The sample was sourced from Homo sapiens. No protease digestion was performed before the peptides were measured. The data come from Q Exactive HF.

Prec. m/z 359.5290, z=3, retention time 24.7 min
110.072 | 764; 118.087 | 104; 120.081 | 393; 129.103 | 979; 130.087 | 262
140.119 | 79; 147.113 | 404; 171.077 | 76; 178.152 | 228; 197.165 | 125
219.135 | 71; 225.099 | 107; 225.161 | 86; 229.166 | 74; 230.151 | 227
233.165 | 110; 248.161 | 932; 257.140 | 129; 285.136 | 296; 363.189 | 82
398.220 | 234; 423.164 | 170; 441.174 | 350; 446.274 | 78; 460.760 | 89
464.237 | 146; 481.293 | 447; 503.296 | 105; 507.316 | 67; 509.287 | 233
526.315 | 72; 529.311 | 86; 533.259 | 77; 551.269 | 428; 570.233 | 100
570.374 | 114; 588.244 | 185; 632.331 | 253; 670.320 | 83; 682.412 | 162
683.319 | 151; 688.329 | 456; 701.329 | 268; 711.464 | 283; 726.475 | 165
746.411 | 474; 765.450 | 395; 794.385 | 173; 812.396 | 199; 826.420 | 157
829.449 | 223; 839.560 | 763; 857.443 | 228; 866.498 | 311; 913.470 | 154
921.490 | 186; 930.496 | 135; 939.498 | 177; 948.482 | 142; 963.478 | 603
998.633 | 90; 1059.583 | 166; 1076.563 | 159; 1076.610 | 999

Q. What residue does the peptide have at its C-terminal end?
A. K, that is, lysine.

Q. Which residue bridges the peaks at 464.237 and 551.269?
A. Observed 87.032, residue mass 87.032, matched to serine (S).

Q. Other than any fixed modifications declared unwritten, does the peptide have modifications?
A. No modification to report.

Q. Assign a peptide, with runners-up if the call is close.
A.
  KLFHSTDTK: 99%

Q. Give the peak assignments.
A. 129.10 = y1-H2O, 248.16 = y2, 110.07 = Imm-H, 688.33 = y6, 551.27 = y5, 147.11 = y1, 120.08 = Imm-F, 441.17 = internal HSTD, 130.09 = y1-NH3, 398.22 = internal LFH, 509.29 = b4-NH3, 230.15 = y2-H2O, 812.40 = b7-NH3, 464.24 = y4, 948.48 = y8, 225.16 = b2-NH3, 670.32 = y6-H2O, 363.19 = y3, 533.26 = y5-H2O, 526.32 = b4

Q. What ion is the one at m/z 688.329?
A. mz=688.329; ion=y6; description=the last 6 residues (HSTDTK), charge 1+

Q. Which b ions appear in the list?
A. b4.